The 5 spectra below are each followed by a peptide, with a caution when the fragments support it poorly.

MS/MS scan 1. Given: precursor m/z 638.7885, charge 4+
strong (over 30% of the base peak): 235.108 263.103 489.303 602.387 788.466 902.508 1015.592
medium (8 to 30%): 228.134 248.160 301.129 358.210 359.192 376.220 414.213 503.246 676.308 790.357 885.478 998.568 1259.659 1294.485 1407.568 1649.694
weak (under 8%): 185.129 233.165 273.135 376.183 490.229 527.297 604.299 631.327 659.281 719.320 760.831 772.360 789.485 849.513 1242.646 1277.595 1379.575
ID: DQAQEDAQVAAEILEIADTPSGDK + a calcium ion in place of two protons (+37.947 Da) (site open) (40%) or none of these (60%)
Ions assigned: 1649.694 (b_15+); 1294.485 (b_12+); 1407.568 (b_13+); 790.357 (y_8+); 503.246 (y_5+); 719.320 (y_7+); 604.299 (y_6+); 1379.575 (a_13+)

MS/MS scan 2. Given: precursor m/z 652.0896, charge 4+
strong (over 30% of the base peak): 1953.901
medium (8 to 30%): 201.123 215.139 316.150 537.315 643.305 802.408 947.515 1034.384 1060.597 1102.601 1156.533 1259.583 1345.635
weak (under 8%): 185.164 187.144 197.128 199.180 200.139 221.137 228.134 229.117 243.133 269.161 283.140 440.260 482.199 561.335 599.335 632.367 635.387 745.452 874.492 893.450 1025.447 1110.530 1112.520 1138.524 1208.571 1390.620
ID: TVESAH[Carbamidomethyl]VQLAWEHISDLASSVLR (20%) or TVE[Carbamidomethyl]SAHVQLAWEHISDLASSVLR (5%) or TVESAHVQLAWE[Carbamidomethyl]HISDLASSVLR (5%) or none of these (70%)
Localization is not certain.
Ions assigned (top candidate): 947.515 (y_9+); 201.123 (b_2+); 802.408 (y_21+++); 1060.597 (y_10+); 316.150 (internal VES); 599.335 (y_11++); 561.335 (y_5+); 632.367 (y_6+); 482.199 (internal ESAH[Carbamidomethyl]); 745.452 (y_7+)

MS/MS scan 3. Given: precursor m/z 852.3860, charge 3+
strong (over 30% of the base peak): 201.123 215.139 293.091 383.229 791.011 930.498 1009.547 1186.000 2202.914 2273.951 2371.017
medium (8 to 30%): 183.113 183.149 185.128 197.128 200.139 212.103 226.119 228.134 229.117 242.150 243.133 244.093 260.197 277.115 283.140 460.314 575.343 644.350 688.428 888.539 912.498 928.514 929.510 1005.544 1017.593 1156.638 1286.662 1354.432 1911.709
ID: AIPAGC[Carbamidomethyl]GDEEEEEEESILDTVLK, carrying a sodium ion in place of a proton (+21.982 Da) at an undetermined site (40%) or none of these (60%)
Ions assigned: 2202.914 (y_19+); 2273.951 (y_20+); 2371.017 (y_21+); 1186.000 (y_21++); 791.011 (y_21+++); 226.119 (internal PAG); 260.197 (y_2+); 688.428 (y_6+); 185.128 (b_2+); 575.343 (y_5+); 460.314 (y_4+); 888.539 (y_8+); 1017.593 (y_9+)

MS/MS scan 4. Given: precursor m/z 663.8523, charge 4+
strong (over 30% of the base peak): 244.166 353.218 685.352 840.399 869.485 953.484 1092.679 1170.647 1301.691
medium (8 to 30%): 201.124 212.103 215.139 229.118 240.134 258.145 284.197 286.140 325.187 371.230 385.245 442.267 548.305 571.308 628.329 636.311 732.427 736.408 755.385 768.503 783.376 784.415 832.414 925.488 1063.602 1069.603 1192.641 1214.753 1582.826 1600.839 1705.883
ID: [Carbamidomethyl]-VIHDNFGIVEGLMTTVHAITATQK (55%) or VIH[Carbamidomethyl]DNFGIVEGLMTTVHAITATQK (10%) or VIHD[Carbamidomethyl]NFGIVEGLMTTVHAITATQK (5%) or none of these (30%)
Localization is not certain.
Ions assigned (top candidate): 840.399 (b_7+); 953.484 (b_8+); 869.485 (y_8+); 1301.691 (y_12+); 1170.647 (y_11+); 736.408 (y_14++); 1600.839 (y_15+); 258.145 (y_2-NH3+); 783.376 (b_6+); 201.124 (internal TV); 732.427 (y_7+); 925.488 (a_8+); 229.118 (internal VE); 636.311 (b_5+); 215.139 (internal IT); 1582.826 (y_15-H2O+); 755.385 (a_6+); 286.140 (internal VEG); 548.305 (y_5+); 1069.603 (y_10+)

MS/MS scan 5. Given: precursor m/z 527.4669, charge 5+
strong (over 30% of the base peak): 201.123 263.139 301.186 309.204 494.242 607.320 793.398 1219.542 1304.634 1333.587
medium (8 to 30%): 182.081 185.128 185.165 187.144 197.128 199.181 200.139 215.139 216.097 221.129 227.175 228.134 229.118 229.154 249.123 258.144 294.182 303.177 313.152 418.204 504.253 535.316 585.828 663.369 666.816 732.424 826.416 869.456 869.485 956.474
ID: VIHDNFGIVEGLMTTVHAITATQK with a calcium ion in place of two protons (+37.947 Da); the site is not settled (40%) or none of these (60%)
Ions assigned: 1219.542 (b_11+); 869.485 (y_8+); 258.144 (y_2-NH3+); 185.165 (a_2+); 666.816 (b_12++); 585.828 (y_11++); 732.424 (y_7+)

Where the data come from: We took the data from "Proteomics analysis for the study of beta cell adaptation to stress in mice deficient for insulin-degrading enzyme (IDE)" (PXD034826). The biological material was derived from Mus musculus. The study asks how deficiency of insulin-degrading enzyme (IDE) affects protein homeostasis and the unfolded protein response in pancreatic beta cells. Islets from three IDE knockout and three wild-type non-obese diabetic (NOD) mice were compared by label-free proteomics, each sample injected three times. Proteolytic enzyme: trypsin. Instrument = timsTOF. Charge deconvolution was applied to those fragments whose charge was readable.